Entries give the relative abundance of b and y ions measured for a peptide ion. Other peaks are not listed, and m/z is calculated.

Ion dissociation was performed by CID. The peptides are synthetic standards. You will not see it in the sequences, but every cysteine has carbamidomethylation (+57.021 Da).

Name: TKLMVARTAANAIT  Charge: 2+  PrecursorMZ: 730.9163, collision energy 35
573.343=200 (b5)
579.327=500 (b11(2+))
614.845=5800 (b12(2+))
616.345=300 (y12(2+))
644.380=100 (b6)
671.387=9999 (b13(2+))
680.392=300 (y13(2+))
800.481=100 (b7)
817.453=100 (y8)
888.490=200 (y9)
901.529=300 (b8)
972.566=300 (b9)
987.558=200 (y10)
1043.603=400 (b10)
1118.599=200 (y11)
1228.683=200 (b12)
1231.683=300 (y12)

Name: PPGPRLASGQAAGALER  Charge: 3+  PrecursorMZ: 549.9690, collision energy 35
175.119=400 (y1)
304.162=200 (y2)
308.674=100 (y6(2+))
344.193=200 (y7(2+))
345.208=200 (b7(2+))
388.724=200 (b8(2+))
417.246=900 (y3)
481.264=3899 (b10(2+))
488.283=800 (y4)
505.288=100 (b5)
516.783=4099 (b11(2+))
545.304=3300 (y5)
580.812=300 (b13(2+))
616.341=3899 (y6)
618.372=200 (b6)
672.873=200 (b15(2+))
687.378=2300 (y7)
689.409=400 (b7)
698.886=400 (y14(2+))
727.397=2600 (y15(2+))
737.394=1100 (b16(2+))
776.441=9999 (b8)
833.463=300 (b9)
961.521=500 (b10)
1032.558=200 (b11)

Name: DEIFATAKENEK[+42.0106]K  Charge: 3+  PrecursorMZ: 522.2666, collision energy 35
159.113=100 (y2(2+))
245.077=2700 (b2)
317.218=400 (y2)
358.161=1300 (b3)
409.224=200 (y6(2+))
438.727=200 (b8(2+))
444.743=500 (y7(2+))
446.261=400 (y3)
495.267=900 (y8(2+))
503.248=300 (b9(2+))
505.229=500 (b4)
530.785=1500 (y9(2+))
560.304=200 (y4)
576.266=200 (b5)
604.320=8798 (y10(2+))
624.791=100 (b11(2+))
660.862=9999 (y11(2+))
689.346=2400 (y5)
709.844=500 (b12(2+))
725.383=200 (y12(2+))
748.351=100 (b7)
817.441=400 (y6)